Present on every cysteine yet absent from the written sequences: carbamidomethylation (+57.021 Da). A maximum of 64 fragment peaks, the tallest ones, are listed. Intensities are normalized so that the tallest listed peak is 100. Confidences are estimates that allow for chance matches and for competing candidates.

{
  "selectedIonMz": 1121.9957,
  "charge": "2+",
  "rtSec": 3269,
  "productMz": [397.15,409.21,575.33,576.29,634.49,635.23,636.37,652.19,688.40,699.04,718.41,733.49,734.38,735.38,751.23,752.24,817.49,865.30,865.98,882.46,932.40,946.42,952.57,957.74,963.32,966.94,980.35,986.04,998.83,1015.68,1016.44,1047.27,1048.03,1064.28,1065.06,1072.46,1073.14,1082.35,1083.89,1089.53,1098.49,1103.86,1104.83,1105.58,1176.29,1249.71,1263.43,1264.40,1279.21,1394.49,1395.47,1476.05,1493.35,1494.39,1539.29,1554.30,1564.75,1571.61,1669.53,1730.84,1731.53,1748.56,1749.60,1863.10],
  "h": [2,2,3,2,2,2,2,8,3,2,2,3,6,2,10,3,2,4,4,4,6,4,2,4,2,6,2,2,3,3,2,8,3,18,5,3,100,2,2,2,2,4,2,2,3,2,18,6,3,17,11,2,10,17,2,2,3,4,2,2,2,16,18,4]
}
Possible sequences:
1. NVS[Phospho]NPSAVMSETEEIDEALK | 80%
2. NVSNPS[Phospho]AVMSETEEIDEALK | 20%
Source protein: RING finger protein 17 (Rnf17, Q99MV7); Position in protein: 132-151; Species: Mus musculus; Observed mass: 2241.977 Da
Fragment matches for the leading candidate:
* 1073.14 = parent-H3PO4++
* 1749.60 = y16 M+1
* 1263.43 = y11
* 1394.49 = y12
* 1748.56 = y16
* 1395.47 = y12 M+1
* 1493.35 = y13
* 751.23 = b8-H3PO4
* 1047.27 = y9
* 652.19 = b7-H3PO4
* 1264.40 = y11 M+1
* 882.46 = b9-H3PO4
* 946.42 = y8
* 1279.21 = b12-H2O
* 752.24 = b8-H3PO4 M+1
* 688.40 = y6
* 575.33 = y5
* 1176.29 = y10
* 1564.75 = y14
* 397.15 = b4-H3PO4
* 963.32 = b9-NH3
* 1731.53 = y16-NH3
* 1098.49 = b11-H3PO4

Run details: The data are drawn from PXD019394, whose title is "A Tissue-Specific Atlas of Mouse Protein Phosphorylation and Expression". The material is from Mus musculus. Sample details: run type: fraction series; material: testis; extract: phosphopeptides, SCX-IMAC enrichment; fraction: 3. Proteolysis: trypsin. Fragmentation was carried out by CID, with LTQ Orbitrap as the instrument. Expect fragment mass errors of up to 0.5 m/z.